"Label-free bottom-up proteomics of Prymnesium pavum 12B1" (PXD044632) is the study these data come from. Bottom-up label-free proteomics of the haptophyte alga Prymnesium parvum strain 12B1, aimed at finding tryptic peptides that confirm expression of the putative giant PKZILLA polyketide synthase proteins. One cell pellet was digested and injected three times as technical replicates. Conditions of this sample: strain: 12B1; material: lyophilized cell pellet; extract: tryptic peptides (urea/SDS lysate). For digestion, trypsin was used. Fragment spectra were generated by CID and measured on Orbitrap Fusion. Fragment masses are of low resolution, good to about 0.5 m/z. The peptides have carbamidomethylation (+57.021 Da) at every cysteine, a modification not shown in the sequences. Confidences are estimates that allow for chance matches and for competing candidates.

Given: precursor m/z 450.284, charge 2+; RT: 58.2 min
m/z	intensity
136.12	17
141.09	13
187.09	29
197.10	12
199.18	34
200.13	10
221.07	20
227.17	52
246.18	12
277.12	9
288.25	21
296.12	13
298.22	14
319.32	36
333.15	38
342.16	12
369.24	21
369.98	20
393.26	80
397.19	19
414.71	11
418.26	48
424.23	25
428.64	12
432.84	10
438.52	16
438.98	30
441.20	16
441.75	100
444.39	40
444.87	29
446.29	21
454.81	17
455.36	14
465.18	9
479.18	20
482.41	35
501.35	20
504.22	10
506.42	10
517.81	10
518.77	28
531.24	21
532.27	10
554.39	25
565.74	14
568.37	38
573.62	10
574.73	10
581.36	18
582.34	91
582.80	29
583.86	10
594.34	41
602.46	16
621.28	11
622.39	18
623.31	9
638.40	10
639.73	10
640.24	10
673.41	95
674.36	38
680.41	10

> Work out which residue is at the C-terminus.
Arginine (R)

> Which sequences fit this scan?
ILAAIVGSR (almost certain, 99%)

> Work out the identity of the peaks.
  199.18 a2
  227.17 b2
  298.22 b3
  319.32 y3
  369.24 b4
  418.26 y4
  441.20 parent-H2O(2+)
  482.41 b5
  531.24 y5
  532.27 y5 iso1
  581.36 b6
  602.46 y6
  638.40 b7
  673.41 y7
  674.36 y7 iso1

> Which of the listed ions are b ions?
b2, b3, b4, b5, b6 and b7.

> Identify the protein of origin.
Fatty acid hydroxylase domain-containing protein (AB1Y20_003158, A0AB34JDI0), residues 266 to 274.

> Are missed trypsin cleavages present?
Missed sites: 0.

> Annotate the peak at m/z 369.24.
It is b4 at m/z 369.24: the first 4 residues (ILAA), charge 1+.